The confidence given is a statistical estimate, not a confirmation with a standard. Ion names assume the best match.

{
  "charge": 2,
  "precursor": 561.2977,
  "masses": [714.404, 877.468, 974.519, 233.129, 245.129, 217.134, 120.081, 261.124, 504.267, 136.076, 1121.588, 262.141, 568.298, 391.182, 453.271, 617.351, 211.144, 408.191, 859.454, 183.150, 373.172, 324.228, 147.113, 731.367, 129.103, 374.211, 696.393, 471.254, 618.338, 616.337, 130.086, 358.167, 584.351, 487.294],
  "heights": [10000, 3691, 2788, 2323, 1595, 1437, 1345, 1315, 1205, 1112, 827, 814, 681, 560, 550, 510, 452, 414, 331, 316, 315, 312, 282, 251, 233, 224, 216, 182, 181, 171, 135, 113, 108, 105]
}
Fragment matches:
y1: 147.113
y2: 262.141
y3: 391.182
y4: 504.267
y5: 617.351
y6: 714.404
y7: 877.468
y8: 974.519
b2: 245.129
b3: 408.191
y1-18: 129.103
y1-17: 130.086
y3-18: 373.172
y6-18: 696.393
y7-18: 859.454
a2: 217.134
prec: 1121.588
internal PI-28: 183.150
internal PI: 211.144
internal PY-28: 233.129
internal PY: 261.124
internal PII: 324.228
internal PIIE: 453.271
internal YPII: 487.294
internal PIIED: 568.298
imm F: 120.081
imm Y: 136.076
Candidates, best first:
  FPYPIIEDK	99%
Monoisotopic mass: 1120.5805 Da
Precursor error: +0.3 ppm
Bonds covered: 8 of 8
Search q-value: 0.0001
Precursor neutral mass: 1120.581 Da
Order not shown by the fragments: none

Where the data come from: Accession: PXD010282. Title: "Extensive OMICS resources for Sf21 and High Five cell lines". The study's record names Spodoptera frugiperda and Trichoplusia ni. Digestion of the proteins employed trypsin. Processing: isotope clusters collapsed and converted to charge 1; other peaks left as measured.